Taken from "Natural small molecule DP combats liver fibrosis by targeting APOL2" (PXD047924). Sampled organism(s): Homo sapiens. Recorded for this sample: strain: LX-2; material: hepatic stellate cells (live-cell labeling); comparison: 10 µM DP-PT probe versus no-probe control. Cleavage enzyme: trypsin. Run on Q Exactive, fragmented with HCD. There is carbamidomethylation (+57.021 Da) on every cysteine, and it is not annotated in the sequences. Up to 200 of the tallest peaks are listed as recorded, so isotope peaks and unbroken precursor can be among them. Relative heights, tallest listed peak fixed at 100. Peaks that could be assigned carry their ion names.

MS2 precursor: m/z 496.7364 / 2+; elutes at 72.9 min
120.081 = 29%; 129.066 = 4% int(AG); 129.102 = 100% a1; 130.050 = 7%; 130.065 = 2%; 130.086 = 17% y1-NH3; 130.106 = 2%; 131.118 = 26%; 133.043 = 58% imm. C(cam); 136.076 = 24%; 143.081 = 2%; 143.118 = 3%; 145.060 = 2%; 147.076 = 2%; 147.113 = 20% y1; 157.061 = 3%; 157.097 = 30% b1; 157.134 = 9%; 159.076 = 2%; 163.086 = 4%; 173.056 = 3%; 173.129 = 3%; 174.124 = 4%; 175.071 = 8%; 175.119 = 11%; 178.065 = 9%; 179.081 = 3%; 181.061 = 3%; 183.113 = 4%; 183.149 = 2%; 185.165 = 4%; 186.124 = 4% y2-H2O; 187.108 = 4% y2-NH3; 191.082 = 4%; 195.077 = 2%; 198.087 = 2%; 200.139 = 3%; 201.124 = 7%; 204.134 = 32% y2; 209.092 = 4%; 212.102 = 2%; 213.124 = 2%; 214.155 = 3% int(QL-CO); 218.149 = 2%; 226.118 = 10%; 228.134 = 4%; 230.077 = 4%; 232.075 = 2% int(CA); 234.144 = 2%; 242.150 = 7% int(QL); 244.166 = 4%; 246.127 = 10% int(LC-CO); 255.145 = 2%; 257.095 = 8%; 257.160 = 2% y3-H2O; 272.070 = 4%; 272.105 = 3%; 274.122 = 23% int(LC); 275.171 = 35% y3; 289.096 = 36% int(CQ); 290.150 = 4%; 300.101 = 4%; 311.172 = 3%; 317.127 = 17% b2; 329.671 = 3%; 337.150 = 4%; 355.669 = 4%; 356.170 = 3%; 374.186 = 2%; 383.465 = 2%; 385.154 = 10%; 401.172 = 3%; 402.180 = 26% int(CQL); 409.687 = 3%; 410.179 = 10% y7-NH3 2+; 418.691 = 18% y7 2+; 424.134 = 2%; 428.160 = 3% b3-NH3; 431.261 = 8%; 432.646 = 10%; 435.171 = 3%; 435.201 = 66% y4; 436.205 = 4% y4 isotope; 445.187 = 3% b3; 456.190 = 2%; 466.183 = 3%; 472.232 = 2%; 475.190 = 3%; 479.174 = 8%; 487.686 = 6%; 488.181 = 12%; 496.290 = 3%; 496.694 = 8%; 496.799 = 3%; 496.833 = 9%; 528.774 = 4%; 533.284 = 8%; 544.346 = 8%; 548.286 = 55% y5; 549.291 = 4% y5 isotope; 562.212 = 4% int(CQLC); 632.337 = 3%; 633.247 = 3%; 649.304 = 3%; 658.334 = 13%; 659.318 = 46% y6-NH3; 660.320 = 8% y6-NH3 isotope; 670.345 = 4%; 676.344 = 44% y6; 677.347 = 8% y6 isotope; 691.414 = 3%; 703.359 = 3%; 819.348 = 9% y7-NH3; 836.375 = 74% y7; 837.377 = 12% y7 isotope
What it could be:
1. (carb)-LCQLCAGK: 75%
Precursor neutral mass: 991.458 Da